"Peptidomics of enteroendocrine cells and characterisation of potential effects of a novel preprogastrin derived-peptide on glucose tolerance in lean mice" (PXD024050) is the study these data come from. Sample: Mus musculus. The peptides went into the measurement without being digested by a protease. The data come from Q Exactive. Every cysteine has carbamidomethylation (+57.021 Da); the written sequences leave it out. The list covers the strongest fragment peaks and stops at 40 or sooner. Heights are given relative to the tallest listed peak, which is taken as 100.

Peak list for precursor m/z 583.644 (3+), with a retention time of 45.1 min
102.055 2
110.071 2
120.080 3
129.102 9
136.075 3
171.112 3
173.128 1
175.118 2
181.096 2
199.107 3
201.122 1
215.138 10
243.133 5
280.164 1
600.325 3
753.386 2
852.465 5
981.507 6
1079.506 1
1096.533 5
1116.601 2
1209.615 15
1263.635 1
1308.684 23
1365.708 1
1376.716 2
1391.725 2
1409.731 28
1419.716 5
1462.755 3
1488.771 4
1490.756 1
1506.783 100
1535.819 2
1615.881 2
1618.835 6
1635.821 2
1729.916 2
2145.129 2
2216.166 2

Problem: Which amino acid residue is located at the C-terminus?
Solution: Arginine, R.

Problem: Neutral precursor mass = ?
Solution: Neutral mass = 3 × (m/z − 1.00728) = 1747.910 Da.

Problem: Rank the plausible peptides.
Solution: LEPTVIDEVRTGTYR [very high]

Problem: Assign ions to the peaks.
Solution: y13 1506.783 | y12 1409.731 | y11 1308.684 | y10 1209.615 | a2 215.138 | y8 981.507 | b2 243.133 | y9 1096.533 | y7 852.465 | y13-H2O 1488.771 | PT internal 199.107 | PT-CO internal 171.112 | immonium Y 136.075 | y1 175.118 | y12-H2O 1391.725 | immonium E 102.055 | PT-H2O internal 181.096 | y14 1635.821 | TV-CO internal 173.128 | TV internal 201.122 | y9-NH3 1079.506

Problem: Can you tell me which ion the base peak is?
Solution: That's y13 at m/z 1506.783, in other words the last 13 residues (PTVIDEVRTGTYR), charge 1+.

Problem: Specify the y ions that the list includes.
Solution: y1, y7, y8, y9, y10, y11, y12, y13 and y14.